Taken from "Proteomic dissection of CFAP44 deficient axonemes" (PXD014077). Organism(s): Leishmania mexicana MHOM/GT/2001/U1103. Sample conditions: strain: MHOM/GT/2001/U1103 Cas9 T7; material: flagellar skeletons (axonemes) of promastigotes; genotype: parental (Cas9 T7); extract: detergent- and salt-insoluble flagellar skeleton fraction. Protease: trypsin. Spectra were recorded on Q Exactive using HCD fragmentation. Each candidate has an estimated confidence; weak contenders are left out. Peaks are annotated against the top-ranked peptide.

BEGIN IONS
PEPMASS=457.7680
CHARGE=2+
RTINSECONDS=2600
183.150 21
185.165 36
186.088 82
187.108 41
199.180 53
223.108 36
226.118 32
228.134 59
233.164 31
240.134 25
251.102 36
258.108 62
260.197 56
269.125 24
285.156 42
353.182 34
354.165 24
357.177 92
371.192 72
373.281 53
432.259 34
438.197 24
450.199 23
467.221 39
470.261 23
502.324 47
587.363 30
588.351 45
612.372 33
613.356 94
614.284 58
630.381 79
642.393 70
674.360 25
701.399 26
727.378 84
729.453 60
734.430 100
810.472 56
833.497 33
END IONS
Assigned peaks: 260.197 -> y2, 373.281 -> y3, 502.324 -> y4, 630.381 -> y5, 729.453 -> y6, 186.088 -> b2, 285.156 -> b3, 612.372 -> y5-H2O, 613.356 -> y5-NH3, 353.182 -> int QEL-H2O, 357.177 -> int VQE, 371.192 -> int QEL, 470.261 -> int VQEL
Sequences that fit:
  NAVQELLK, near certain, 99%
Mods: none; Matched intensity: 41%; Bond coverage: 5 of 7; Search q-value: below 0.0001; Source protein: Uncharacterized protein (LMXM_17_0010, E9ARC2); Residues: 222-229; Neutral mass: 913.521 Da